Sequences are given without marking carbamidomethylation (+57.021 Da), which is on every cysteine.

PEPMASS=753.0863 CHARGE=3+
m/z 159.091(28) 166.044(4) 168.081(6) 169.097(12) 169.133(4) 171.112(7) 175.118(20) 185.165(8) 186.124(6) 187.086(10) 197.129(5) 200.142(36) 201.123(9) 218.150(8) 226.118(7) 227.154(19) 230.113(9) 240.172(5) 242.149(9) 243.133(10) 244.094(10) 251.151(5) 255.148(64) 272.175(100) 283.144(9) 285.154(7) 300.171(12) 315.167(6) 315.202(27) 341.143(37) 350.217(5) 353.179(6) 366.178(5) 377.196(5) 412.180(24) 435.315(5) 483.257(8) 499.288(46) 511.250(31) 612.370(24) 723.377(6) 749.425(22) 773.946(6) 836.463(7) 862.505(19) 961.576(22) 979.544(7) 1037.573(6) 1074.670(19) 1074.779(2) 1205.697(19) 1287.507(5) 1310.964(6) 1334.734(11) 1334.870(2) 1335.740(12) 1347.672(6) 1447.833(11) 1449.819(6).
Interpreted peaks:
218.150 y2
315.202 y3
499.288 y5
612.370 y6
749.425 y7
862.505 y8
961.576 y9
1074.670 y10
1205.697 y11
1334.734 y12
1447.833 y13
773.946 y14 2+
979.544 y19 2+
300.171 b2
201.123 y2-NH3
272.175 a2
169.097 internal PA
171.112 internal AV
226.118 internal PAG
243.133 internal LE
244.094 internal AGD
251.151 internal LH
341.143 internal PAGD
350.217 internal VLH
353.179 internal PSPA
412.180 internal PAGDA
511.250 internal PAGDAV
159.091 immonium W
1335.740 y12 isotope
Leading candidate: WLPAGDAVLEMIVLHLPSPAK
Match confidence: 99%
Lower-ranked matches: none in contention
Precursor mass error: +1.3 ppm; Cleavages seen: 13 of 20; From protein: Tr-type G domain-containing protein (PTTT1_LOCUS10886, A0A8J9X1A3); Location: 232-252; Species: Phaeodactylum tricornutum; Precursor neutral mass: 2256.237 Da; Order not shown by the fragments: W1-L2, P3-A7, P17-S18, A20-K21

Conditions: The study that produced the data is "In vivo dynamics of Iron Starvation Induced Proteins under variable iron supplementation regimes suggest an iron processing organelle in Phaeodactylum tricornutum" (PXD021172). Taxon: Phaeodactylum tricornutum. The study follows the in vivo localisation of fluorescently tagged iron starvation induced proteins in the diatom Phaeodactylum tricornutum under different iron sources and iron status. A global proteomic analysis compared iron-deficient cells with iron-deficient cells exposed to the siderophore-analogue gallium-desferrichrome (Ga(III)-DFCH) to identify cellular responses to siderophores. Conditions of this sample: material: cells. For digestion, trypsin was used. Spectra from Q Exactive Plus.